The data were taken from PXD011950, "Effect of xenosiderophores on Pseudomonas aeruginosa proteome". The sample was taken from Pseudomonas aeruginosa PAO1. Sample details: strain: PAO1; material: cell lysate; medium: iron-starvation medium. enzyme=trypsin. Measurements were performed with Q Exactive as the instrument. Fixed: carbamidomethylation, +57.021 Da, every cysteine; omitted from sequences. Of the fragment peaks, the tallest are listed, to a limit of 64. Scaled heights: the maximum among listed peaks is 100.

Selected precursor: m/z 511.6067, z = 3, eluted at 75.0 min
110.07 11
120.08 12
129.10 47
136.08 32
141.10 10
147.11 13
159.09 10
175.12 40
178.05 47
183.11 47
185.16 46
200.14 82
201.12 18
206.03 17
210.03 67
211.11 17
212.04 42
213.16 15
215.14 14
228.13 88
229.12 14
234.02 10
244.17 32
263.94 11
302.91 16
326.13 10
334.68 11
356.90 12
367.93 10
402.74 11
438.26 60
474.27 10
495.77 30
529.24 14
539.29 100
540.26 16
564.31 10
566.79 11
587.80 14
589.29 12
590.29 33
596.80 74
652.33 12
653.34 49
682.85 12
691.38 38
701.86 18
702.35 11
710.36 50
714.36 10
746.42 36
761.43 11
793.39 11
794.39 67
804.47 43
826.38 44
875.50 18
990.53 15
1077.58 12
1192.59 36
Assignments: 147.11 [y1 +K] | 244.17 [y2 +P] | 691.38 [y5 +YRQ] | 804.47 [y6 +L] | 402.74 [y6^2] | 875.50 [y7 +A] | 438.26 [y7^2] | 990.53 [y8 +N(+0.98)] | 495.77 [y8^2] | 1077.58 [y9 +S] | 539.29 [y9^2] | 1192.59 [y10 +D] | 596.80 [y10^2] | 653.34 [y11^2 +I] | 710.36 [y12^2 +N] | 228.13 [b2 +IN] | 129.10 [y1-18] | 587.80 [y10-18^2] | 701.86 [y12-17^2] | 211.11 [b2-17] | 200.14 [a2] | 201.12 [int ID-28] | 229.12 [int ID] | 136.08 [imm(Y)]
Suggested sequence: INIDSN(+0.98)ALYRQPK
Probability correct: 0.99
Molecular formula: C67H109N19O22; Calculated monoisotopic mass: 1531.7995 Da; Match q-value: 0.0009; Protein's organism: Pseudomonas aeruginosa; Stretches of unproven order: Y9-Q11